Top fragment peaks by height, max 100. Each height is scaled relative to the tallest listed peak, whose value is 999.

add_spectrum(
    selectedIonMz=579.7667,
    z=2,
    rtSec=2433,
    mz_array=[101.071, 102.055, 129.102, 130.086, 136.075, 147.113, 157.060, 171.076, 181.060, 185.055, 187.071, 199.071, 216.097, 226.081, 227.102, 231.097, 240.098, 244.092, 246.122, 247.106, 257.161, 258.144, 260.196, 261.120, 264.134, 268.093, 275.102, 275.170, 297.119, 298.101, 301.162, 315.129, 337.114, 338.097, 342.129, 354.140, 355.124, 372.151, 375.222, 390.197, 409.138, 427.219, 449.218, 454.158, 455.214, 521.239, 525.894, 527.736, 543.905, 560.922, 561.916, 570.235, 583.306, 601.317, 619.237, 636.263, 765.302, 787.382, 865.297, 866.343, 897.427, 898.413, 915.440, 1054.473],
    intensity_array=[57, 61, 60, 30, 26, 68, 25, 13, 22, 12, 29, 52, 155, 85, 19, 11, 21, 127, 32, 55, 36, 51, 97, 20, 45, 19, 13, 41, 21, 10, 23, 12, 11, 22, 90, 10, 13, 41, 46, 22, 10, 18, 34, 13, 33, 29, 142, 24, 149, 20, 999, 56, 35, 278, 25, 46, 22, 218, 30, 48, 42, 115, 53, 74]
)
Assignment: NEQGEPEDLK (prob. 99%)
Molecular formula: C47H75N13O21
Monoisotopic mass: 1157.5200 Da
Error: -1.0 ppm
From protein: E3 ubiquitin-protein ligase RNF213 (RNF213, Q63HN8)
Neutral mass: 1157.519 Da
Ion assignments: 601.317 [y5], 787.382 [y7], 216.097 [a2], 244.092 [b2], 898.413 [y8-NH3], 260.196 [y2], 342.129 [internal PED], 226.081 [b2-H2O], 147.113 [y1], 102.055 [imm(E)], 129.102 [y1-H2O], 101.071 [imm(Q)], 915.440 [y8], 375.222 [y3], 897.427 [y8-H2O], 372.151 [b3], 583.306 [y5-H2O], 449.218 [y8-H2O 2+], 455.214 [internal PEDL], 130.086 [y1-NH3], 301.162 [y5 2+], 297.119 [internal EQG-H2O], 355.124 [b3-NH3], 315.129 [internal EQG], 354.140 [b3-H2O]

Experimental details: Origin (species): Homo sapiens. The sample: material: colorectal tissue, microdissected cells (FFPE); clinical group: normal mucosa. Enzyme used for proteolysis: trypsin. Fragmentation mode: HCD.